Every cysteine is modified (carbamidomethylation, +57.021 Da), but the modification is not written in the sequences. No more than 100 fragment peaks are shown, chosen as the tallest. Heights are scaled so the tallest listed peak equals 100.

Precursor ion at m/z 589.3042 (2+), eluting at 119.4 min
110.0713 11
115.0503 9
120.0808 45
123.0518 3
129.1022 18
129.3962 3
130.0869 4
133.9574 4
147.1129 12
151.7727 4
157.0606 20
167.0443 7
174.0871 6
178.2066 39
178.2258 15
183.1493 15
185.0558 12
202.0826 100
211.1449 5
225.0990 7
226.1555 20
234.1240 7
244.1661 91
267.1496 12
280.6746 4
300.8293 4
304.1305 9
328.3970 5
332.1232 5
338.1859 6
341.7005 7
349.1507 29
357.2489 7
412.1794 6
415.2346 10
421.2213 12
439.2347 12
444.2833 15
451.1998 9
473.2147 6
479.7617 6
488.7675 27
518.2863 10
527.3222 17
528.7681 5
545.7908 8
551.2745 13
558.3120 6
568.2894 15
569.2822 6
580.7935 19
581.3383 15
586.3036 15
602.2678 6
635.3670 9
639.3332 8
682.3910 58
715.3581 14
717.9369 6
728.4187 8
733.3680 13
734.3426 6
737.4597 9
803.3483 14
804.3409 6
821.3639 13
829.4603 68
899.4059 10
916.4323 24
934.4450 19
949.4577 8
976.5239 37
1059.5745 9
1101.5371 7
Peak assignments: 147.11 [y1], 244.17 [y2], 357.25 [y3], 444.28 [y4], 581.34 [y5], 682.39 [y6], 341.70 [y6(2+)], 829.46 [y7], 415.23 [y7(2+)], 976.52 [y8], 488.77 [y8(2+)], 545.79 [y9(2+)], 202.08 [b2], 349.15 [b3], 821.36 [b7], 934.45 [b8], 129.10 [y1-18], 130.09 [y1-17], 226.16 [y2-18], 479.76 [y8-18(2+)], 185.06 [b2-17], 332.12 [b3-17], 803.35 [b7-18], 804.34 [b7-17], 916.43 [b8-18], 174.09 [a2], 580.79 [prec-17(2+)], 183.15 [int(LP-28)], 211.14 [int(LP)], 225.10 [int(HS)], 338.19 [int(HSL)], 439.23 [int(THSL)], 473.21 [int(FTHS)], 110.07 [imm(H)], 120.08 [imm(F)]
Candidates:
#1 SNFFTHSLPK - confident, 99%
Modifications: none
Bonds covered: 9 of 9
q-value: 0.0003
Termini: one end was not made by the enzyme
Stretches of unproven order: none

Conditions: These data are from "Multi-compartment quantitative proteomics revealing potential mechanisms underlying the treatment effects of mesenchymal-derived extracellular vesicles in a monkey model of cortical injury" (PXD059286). Organism: Macaca mulatta. Protease: trypsin. Instrument = Orbitrap Fusion Lumos; fragmentation = HCD.